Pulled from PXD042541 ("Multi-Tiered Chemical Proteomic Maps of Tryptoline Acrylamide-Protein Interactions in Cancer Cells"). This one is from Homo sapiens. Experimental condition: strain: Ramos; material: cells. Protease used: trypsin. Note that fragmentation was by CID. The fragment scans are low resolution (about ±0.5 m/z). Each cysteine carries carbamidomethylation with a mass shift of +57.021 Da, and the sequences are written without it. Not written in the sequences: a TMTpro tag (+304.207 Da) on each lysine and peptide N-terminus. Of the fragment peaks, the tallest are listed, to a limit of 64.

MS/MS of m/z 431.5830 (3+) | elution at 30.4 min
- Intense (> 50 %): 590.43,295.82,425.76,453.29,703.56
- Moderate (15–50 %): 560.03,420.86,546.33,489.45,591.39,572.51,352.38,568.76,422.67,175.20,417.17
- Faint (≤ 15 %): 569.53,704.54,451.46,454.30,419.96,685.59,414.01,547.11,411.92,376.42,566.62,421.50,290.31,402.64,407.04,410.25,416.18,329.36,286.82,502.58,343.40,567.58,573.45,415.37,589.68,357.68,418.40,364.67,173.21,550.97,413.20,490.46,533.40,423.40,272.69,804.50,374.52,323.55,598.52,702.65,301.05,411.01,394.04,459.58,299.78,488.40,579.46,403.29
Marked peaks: [(175.20, "y1"), (290.31, "y2"), (295.82, "y4++"), (352.38, "y5++ or b4++"), (376.42, "b1"), (402.64, "y6++"), (411.92, "b5-H2O++"), (420.86, "b5++"), (425.76, "p-H2O+++"), (453.29, "y3"), (454.30, "y3 iso1"), (489.45, "b2"), (490.46, "b2 iso1"), (560.03, "b7++"), (572.51, "b3-H2O"), (573.45, "b3-H2O iso1"), (590.43, "b3 or y4"), (703.56, "b4"), (704.54, "b4 iso1"), (804.50, "y6")]
Possible peptides:
  ALTLHYDR [0.99]
Formula: C52[13C]7H94N14[15N]2O16 | Precursor error: +4.8 ppm | Intensity explained: 66% | Backbone bonds with an ion: 6 of 7 | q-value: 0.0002 | Residues the ladder does not order: T3-L4